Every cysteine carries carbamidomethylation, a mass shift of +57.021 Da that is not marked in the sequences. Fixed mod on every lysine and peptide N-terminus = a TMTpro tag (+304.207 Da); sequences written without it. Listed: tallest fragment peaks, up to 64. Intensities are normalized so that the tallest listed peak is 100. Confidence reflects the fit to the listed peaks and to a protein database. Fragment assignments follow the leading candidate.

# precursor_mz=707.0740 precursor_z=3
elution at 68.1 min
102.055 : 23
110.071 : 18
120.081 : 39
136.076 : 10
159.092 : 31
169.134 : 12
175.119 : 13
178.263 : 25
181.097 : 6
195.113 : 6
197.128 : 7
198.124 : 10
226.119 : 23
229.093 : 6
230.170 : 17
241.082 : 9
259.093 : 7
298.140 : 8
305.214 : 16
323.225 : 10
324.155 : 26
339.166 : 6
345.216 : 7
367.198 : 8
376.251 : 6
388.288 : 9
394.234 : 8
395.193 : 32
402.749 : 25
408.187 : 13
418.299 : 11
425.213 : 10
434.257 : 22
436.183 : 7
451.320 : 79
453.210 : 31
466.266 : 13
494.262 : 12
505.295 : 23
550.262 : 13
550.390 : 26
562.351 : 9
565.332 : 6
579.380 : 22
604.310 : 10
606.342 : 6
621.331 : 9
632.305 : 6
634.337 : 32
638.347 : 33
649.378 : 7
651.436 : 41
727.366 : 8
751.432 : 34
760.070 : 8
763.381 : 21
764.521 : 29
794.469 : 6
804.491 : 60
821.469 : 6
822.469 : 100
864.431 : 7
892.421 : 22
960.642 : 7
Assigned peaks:
  102.06 imm E
  120.08 imm F
  298.14 int. PEA
  305.21 cleaved tag
  324.16 int. PPE
  376.25 b1
  394.23 y4-NH3²⁺
  395.19 int. APPE
  402.75 y4²⁺
  451.32 y1
  494.26 int. PPEAV
  562.35 y2-NH3
  579.38 y2
  638.35 b3
  649.38 y9²⁺
  751.43 b4
  804.49 y4
  822.47 b5
Ranked matches: {"AFDLAPPEAVPQQK": "99%"}
Modifications: only the fixed ones; Molecular formula: C85[13C]14H157N19[15N]4O27; Monoisotopic mass: 2118.1970 Da; Error: +1.5 ppm; Explained intensity: 46%; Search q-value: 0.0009; Organism: Mus musculus; Observed mass: 2118.200 Da; Order not fixed by the main ion series: F2-D3, P6-V10, P11-Q12

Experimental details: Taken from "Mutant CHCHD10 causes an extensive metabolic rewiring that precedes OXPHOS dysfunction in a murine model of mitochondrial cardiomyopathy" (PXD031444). Species sampled: Mus musculus. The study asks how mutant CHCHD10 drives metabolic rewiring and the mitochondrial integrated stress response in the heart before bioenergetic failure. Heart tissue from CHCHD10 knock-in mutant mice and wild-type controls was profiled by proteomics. Sample details: material: heart. Digestion was done with trypsin. Setup: Orbitrap Fusion Lumos, HCD.